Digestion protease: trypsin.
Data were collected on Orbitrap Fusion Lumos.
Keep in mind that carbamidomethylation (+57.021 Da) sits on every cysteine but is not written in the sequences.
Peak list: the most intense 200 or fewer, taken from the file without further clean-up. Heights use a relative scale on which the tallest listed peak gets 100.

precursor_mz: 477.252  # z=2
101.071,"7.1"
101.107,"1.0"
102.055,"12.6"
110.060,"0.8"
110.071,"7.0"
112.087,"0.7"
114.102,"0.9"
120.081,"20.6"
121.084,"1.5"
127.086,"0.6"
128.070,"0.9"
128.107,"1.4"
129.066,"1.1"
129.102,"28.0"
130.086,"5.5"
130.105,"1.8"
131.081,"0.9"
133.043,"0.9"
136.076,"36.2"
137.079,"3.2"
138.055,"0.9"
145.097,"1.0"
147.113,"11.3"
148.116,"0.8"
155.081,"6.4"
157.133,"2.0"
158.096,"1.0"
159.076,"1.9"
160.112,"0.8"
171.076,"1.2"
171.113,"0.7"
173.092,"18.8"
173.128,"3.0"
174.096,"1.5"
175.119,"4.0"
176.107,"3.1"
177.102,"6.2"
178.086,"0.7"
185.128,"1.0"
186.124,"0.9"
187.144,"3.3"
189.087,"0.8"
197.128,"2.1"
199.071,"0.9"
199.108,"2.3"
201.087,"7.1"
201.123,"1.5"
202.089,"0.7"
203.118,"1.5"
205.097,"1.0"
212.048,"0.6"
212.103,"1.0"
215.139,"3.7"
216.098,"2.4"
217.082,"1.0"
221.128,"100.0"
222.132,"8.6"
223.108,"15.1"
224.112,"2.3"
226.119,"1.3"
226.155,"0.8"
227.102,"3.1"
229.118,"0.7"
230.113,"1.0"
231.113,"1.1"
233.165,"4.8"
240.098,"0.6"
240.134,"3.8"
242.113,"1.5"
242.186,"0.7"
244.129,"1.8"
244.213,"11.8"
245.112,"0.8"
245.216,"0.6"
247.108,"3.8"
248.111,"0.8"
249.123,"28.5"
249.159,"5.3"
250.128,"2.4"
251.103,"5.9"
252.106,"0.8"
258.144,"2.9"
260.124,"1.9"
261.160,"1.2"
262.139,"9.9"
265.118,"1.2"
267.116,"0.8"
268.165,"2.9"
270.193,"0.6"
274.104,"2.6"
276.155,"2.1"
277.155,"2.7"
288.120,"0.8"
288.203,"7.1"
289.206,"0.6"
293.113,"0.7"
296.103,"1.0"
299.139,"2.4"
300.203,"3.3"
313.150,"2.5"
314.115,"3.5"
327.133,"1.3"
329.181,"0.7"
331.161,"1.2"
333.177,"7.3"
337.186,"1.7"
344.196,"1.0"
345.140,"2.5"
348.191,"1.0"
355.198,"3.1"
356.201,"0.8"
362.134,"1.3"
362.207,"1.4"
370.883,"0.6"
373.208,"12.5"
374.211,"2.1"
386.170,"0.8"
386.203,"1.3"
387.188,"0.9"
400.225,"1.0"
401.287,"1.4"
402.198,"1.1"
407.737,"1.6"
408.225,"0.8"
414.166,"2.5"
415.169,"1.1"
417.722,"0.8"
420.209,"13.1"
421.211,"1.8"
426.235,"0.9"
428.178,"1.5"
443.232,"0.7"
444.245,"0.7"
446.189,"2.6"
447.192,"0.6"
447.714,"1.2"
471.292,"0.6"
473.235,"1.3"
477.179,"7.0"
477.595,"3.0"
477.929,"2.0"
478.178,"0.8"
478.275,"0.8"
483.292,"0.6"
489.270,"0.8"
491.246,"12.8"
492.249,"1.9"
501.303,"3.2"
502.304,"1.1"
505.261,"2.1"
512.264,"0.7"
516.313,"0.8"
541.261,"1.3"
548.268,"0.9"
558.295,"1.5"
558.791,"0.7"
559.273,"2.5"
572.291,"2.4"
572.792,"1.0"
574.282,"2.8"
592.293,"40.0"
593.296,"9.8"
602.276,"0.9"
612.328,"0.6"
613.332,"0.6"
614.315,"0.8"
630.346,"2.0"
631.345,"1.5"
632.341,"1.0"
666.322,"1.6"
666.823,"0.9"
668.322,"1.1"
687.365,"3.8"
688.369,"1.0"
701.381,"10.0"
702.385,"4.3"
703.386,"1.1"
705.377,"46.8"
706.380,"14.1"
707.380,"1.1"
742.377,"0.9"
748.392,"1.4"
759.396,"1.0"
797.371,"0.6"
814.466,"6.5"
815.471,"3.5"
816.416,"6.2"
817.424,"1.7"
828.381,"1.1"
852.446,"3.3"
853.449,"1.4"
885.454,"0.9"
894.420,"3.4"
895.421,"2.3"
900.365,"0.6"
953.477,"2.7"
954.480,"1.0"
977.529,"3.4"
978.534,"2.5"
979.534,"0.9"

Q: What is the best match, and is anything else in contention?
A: {"TFITASADK": "confident"}

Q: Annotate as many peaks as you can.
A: 147.113 is y1; 262.139 is y2; 333.177 is y3; 420.209 is y4; 491.246 is y5; 592.293 is y6; 705.377 is y7; 852.446 is y8; 249.123 is b2; 362.207 is b3; 129.102 is y1-H2O; 130.086 is y1-NH3; 244.129 is y2-H2O; 245.112 is y2-NH3; 402.198 is y4-H2O; 473.235 is y5-H2O; 574.282 is y6-H2O; 687.365 is y7-H2O; 417.722 is y8-H2O 2+; 231.113 is b2-H2O; 344.196 is b3-H2O; 221.128 is a2; 131.081 is internal-AS-CO; 145.097 is internal-TA-CO; 155.081 is internal-TA-H2O; 159.076 is internal-AS; 173.092 is internal-TA; 187.144 is internal-IT-CO; 197.128 is internal-IT-H2O; 212.103 is internal-ASA-H2O; 215.139 is internal-IT; 230.113 is internal-ASA; 233.165 is internal-FI-CO; 242.113 is internal-TAS-H2O; 260.124 is internal-TAS; 261.160 is internal-FI; 274.104 is internal-SAD; 331.161 is internal-TASA; 345.140 is internal-ASAD; 373.208 is internal-ITAS; 101.107 is K immonium; 120.081 is F immonium; 121.084 is F immonium iso1; 130.105 is y1-H2O iso1; 148.116 is y1 iso1; 174.096 is internal-TA iso1; 222.132 is a2 iso1; 250.128 is b2 iso1; 374.211 is internal-ITAS iso1; 421.211 is y4 iso1; 492.249 is y5 iso1; 593.296 is y6 iso1; 688.369 is y7-H2O iso1; 706.380 is y7 iso1; 707.380 is y7 iso2; 853.449 is y8 iso1
Probably mixed in: VTNYHGQDDLIR (3+, m/z 477.57): 175.119 is y1; 201.123 is b2; 288.203 is y2; 401.287 is y3; 516.313 is y4; 631.345 is y5; 759.396 is y6; 816.416 is y7; 953.477 is y8